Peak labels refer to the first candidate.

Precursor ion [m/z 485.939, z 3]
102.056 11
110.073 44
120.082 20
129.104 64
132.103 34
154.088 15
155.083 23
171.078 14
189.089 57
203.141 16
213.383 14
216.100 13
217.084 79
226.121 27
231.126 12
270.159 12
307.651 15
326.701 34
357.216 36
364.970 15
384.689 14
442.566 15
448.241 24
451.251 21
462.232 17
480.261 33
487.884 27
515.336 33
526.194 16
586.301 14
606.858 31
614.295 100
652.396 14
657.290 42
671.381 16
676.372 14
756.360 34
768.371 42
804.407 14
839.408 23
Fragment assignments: y1 +L (132.103) | y4 +NIR (515.336) | y5 +H (652.396) | y5^2 (326.701) | y9^2 (606.858) | y10^2 +E (671.381) | b6 (804.407) | b7-18^2 (462.232) | a2 (216.100) | precursor-17^3 (480.261) | E immonium (102.056) | H immonium (110.073) | F immonium (120.082)
First choice: NEFREKHNIRL
P(correct): 99%
Molecular formula: C63H102N22O18 | Explained intensity: 28% | Backbone bonds with an ion: 5 of 10 | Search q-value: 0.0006 | Source protein: Prefoldin subunit 2 (PFDN2, Q9UHV9) | Location: 116-126 | Neutral mass: 1454.795 Da | Order not fixed by the main ion series: F3-K6, N8-R10

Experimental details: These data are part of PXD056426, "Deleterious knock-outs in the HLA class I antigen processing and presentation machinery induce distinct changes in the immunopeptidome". Sample species: Homo sapiens. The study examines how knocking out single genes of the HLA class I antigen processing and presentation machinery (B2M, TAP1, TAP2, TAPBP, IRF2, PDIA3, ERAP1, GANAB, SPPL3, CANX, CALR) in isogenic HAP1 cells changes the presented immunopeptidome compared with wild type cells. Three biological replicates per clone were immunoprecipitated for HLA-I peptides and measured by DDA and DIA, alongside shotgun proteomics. Digestion: none; peptides measured without protease treatment. Which instrument and fragmentation? Q Exactive HF and HCD.